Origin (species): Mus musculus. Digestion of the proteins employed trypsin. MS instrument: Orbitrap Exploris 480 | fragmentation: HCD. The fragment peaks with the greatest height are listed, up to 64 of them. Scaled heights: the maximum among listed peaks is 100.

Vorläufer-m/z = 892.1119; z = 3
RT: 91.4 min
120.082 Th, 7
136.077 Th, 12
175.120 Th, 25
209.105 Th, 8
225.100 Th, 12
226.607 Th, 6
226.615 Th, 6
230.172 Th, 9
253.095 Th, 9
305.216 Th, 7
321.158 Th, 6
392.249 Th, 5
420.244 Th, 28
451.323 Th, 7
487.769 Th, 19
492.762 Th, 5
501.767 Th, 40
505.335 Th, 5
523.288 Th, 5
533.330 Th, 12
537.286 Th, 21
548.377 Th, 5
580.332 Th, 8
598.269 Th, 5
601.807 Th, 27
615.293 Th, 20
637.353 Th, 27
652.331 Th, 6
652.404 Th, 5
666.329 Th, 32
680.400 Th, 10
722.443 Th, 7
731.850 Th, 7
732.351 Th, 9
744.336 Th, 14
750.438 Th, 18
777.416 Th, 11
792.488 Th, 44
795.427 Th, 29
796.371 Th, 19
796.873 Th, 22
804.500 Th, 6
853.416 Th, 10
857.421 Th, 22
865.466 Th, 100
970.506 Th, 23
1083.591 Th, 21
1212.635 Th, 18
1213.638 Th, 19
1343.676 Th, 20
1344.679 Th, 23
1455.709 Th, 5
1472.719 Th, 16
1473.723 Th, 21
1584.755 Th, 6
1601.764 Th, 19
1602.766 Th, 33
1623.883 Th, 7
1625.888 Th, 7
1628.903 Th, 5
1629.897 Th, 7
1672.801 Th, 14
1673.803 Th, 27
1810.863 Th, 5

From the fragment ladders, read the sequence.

The precursor appears at m/z 892.1119 with charge 3+; its neutral mass is 2673.314 Da.

y series (read from the C-terminus; start 19.018, water plus a proton):
y1 175.120: +156.102 = R
y ion 615.293: +440.173 = an unresolved gap
y ion 744.336: +129.043 = E
y ion 857.421: +113.085 = L/I
y ion 970.506: +113.085 = L/I
y ion 1083.591: +113.085 = L/I
y ion 1212.635: +129.044 = E
y ion 1343.676: +131.041 = M
y ion 1472.719: +129.043 = E
y ion 1601.764: +129.045 = E
y ion 1672.801: +71.037 = A
The gap from the last y ion to the whole peptide (MH+) is 1001.52, which corresponds to an unresolved gap

The b ions, taken from the N-terminus, build up from a proton (1.007):
b1 392.249: +391.242 = S with the terminal +304.21
b3 580.332: +188.083 = tentatively S + T, order unknown
b4 637.353: +57.021 = G
b5 750.438: +113.085 = L/I
b6 865.466: +115.028 = D

The complement of y 1672.801 lies 137.06 from b 865.466: H

That gives (+304.21)-S(188.083 Da)GLDHAEEMELLLE(440.173 Da)R; these steps do not settle the rest. L is written for L/I.

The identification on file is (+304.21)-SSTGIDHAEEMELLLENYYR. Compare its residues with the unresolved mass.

The gap of 188.083 is ST, calculated 188.080.
The gap of 440.173 is NYY, calculated 440.170.
The whole peptide comes to 2673.292 Da, against 2673.314 measured.

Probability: 99%
Annotated peaks:
175.120	y1
615.293	y4
744.336	y5
857.421	y6
970.506	y7
1083.591	y8
1212.635	y9
1343.676	y10
1472.719	y11
1601.764	y12
1672.801	y13
392.249	b1
580.332	b3
637.353	b4
750.438	b5
865.466	b6
501.767	b7++
537.286	b8++
601.807	b9++
666.329	b10++
731.850	b11++
796.371	b12++
321.158	y2-NH3
598.269	y4-NH3
492.762	b7-H2O++
722.443	a5
209.105	int HA
225.100	int DH-CO
253.095	int DH
136.077	imm(Y)
305.216	intact tag
732.351	b11++ 13C
796.873	b12++ 13C
1213.638	y9 13C
1344.679	y10 13C
1473.723	y11 13C
1602.766	y12 13C
1673.803	y13 13C